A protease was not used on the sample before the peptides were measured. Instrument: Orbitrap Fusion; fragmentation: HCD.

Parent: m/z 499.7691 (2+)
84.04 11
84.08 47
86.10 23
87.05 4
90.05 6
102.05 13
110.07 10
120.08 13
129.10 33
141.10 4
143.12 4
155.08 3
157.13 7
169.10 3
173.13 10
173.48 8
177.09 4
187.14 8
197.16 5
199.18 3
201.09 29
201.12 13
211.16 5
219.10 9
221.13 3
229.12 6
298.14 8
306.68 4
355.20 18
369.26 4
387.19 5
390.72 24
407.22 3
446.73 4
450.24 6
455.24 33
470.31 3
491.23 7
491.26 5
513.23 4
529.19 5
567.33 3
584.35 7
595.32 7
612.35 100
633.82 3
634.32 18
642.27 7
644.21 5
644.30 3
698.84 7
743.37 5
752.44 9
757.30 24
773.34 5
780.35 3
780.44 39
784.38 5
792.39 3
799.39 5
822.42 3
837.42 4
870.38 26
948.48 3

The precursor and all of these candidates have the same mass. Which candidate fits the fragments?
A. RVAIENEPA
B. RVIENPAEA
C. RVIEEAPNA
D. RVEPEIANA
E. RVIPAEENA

B, that is, RVIENPAEA. A count of matched b and y ions gives 3 for A, 10 for B, 4 for C, 3 for D and 4 for E.

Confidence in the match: 0.99
Fragment ions: {"imm. E-18": 84.04, "imm. L/I": 86.10, "imm. N": 87.05, "y1": 90.05, "imm. E": 102.05, "PA-28 internal": 141.10, "PA internal": 169.10, "y2-18": 201.09, "y2": 219.10, "PAE internal": 298.14, "b5^2+": 306.68, "b6^2+": 355.20, "b3": 369.26, "y4": 387.19, "b7^2+": 390.72, "b8-17^2+": 446.73, "b8^2+": 455.24, "a5": 584.35, "b5-17": 595.32, "b5": 612.35, "a7": 752.44, "b7": 780.44}